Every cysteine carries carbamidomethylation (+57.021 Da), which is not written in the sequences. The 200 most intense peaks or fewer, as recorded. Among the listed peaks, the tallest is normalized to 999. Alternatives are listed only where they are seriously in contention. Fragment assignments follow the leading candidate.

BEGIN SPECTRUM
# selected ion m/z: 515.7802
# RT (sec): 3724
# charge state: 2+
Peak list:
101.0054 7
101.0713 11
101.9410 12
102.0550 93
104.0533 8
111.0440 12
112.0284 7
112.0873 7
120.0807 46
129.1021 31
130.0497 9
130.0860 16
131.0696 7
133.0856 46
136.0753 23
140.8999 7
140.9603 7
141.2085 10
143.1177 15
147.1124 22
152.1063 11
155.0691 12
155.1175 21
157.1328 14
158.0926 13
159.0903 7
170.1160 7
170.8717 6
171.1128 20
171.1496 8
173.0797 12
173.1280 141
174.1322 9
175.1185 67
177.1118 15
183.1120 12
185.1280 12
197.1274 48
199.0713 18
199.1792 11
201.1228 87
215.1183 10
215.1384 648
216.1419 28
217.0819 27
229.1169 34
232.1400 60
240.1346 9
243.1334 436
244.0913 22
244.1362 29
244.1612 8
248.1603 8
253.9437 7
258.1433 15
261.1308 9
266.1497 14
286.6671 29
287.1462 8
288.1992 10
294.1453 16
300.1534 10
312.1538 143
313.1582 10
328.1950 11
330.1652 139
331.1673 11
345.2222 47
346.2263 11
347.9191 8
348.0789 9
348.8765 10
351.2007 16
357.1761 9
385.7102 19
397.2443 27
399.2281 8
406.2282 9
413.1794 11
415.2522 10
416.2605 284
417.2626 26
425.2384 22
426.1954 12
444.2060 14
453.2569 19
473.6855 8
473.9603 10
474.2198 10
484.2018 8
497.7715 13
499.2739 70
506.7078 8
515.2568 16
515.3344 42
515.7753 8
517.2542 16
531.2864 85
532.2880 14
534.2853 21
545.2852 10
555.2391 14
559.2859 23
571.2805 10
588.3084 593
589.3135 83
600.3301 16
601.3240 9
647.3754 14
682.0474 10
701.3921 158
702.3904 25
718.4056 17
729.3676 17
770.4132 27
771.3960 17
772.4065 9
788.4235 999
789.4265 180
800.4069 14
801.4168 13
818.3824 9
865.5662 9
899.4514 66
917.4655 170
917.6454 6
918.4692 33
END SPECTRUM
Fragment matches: 175.1185 = y1+ | 232.1400 = y2+ | 345.2222 = y3+ | 416.2605 = y4+ | 531.2864 = y5+ | 266.1497 = y5++ | 588.3084 = y6+ | 701.3921 = y7+ | 351.2007 = y7++ | 788.4235 = y8+ | 917.4655 = y9+ | 243.1334 = b2+ | 330.1652 = b3+ | 158.0926 = y1-NH3+ | 328.1950 = y3-NH3+ | 571.2805 = y6-NH3+ | 770.4132 = y8-H2O+ | 771.3960 = y8-NH3+ | 385.7102 = y8-H2O++ | 899.4514 = y9-H2O+ | 312.1538 = b3-H2O+ | 425.2384 = b4-H2O+ | 215.1384 = a2+ | 515.7753 = p++ | 143.1177 = int(LG-CO) | 157.1328 = int(AL-CO) | 171.1128 = int(LG) | 173.1280 = int(SL-CO) | 183.1120 = int(SL-H2O) | 185.1280 = int(AL) | 199.0713 = int(ES-H2O) | 201.1228 = int(SL) | 217.0819 = int(ES) | 240.1346 = int(SLG-H2O) | 244.0913 = int(GDA) | 258.1433 = int(SLG) | 300.1534 = int(DAL) | 357.1761 = int(LGDA) | 102.0550 = imm(E) | 112.0873 = imm(R-NH3) | 174.1322 = int(SL-CO) isotope | 216.1419 = a2+ isotope | 244.1362 = b2+ isotope | 313.1582 = b3-H2O+ isotope | 331.1673 = b3+ isotope | 346.2263 = y3+ isotope | 417.2626 = y4+ isotope | 532.2880 = y5+ isotope | 589.3135 = y6+ isotope | 702.3904 = y7+ isotope | 772.4065 = y8-NH3+ isotope | 789.4265 = y8+ isotope | 918.4692 = y9+ isotope
Candidates:
1. LESLGDALGR - 0.99
PTMs: none | Molecular formula: C43H75N13O16 | Precursor error: +0.4 ppm | Share of listed intensity explained: 82% | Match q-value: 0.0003 | Residues whose order the peaks leave open: none

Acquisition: This sample is of Marchantia polymorpha origin. Conditions of this sample: run type: fraction series; material: thallus with rhizoids; pooled conditions: Tak-1, Tak-2, Mpfer-1, Mpmri-1; extract: strong cation exchange fractionation; fraction: SCX fraction 6. Digest: trypsin. The fragmentation method was HCD, and the measurements were made on Q Exactive Plus.